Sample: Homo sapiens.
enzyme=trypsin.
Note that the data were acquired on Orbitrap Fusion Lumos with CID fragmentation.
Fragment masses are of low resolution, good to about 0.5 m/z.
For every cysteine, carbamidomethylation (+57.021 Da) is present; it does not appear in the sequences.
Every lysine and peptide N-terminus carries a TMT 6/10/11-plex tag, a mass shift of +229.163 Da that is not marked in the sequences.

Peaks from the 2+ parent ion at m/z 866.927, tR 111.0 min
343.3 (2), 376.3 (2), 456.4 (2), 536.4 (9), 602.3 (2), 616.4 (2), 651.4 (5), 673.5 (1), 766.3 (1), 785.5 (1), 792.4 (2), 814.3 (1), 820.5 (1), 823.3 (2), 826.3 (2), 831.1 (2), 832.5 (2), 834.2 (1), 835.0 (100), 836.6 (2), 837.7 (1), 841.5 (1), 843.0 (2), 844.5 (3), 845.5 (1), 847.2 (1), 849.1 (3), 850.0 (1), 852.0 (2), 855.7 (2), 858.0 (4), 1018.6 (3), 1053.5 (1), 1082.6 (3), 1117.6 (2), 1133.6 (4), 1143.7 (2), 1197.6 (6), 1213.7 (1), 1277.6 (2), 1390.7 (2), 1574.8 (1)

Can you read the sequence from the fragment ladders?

The neutral mass is 1731.839 Da for the 2+ precursor at m/z 866.927.

y ladder as read from the C-terminus, with water plus a proton (19.018) as the base:
y1 376.3: +357.3 = K(+229.16)
y2 536.4: +160.1 = C(+57.02)
y3 651.4: +115.0 = D
y(n) 1277.6: +626.2 = an unassigned stretch
y(n) 1390.7: +113.1 = L/I
From the last y ion to the whole peptide (MH+): 342.1 = L/I with the terminal +229.16

b series read N-terminus first; origin at a proton (1.007):
b1 343.3: +342.3 = L/I with the terminal +229.16
b(n) 673.5: +330.2 = an unassigned stretch
b(n) 820.5: +147.0 = F
b(n) 1082.6: +262.1 = a gap consistent with D + F, or D + M(+15.99), or M + M, or V + Y
b(n) 1197.6: +115.0 = D
Final b -> MH+ less water: 517.2 = a gap consistent with C(+57.02) + K(+229.16)

Joining the ladders at b 673.5 and y 1277.6: 217.2 = a gap consistent with C(+57.02) + G

Putting the steps together: LL[gap 217.2]F[gap 262.1]DCK. This is not a full sequence. Mass does not tell L from I, so L stands for either.

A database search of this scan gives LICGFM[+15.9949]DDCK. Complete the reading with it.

The gap of 217.2 is C[+57.0215]G, calculated 217.052.
The gap of 262.1 is M[+15.9949]D, calculated 262.062.
Calculated mass 1731.840 Da; observed 1731.839 Da.

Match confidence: confident, 99%
Peak assignments:
m/z 376.3: y(1)
m/z 536.4: y(2)
m/z 651.4: y(3)
m/z 1277.6: y(8)
m/z 1390.7: y(9)
m/z 343.3: b(1)
m/z 673.5: b(4)
m/z 820.5: b(5)
m/z 1082.6: b(7)
m/z 1197.6: b(8)
m/z 792.4: a(5)
m/z 858.0: parent-18^2+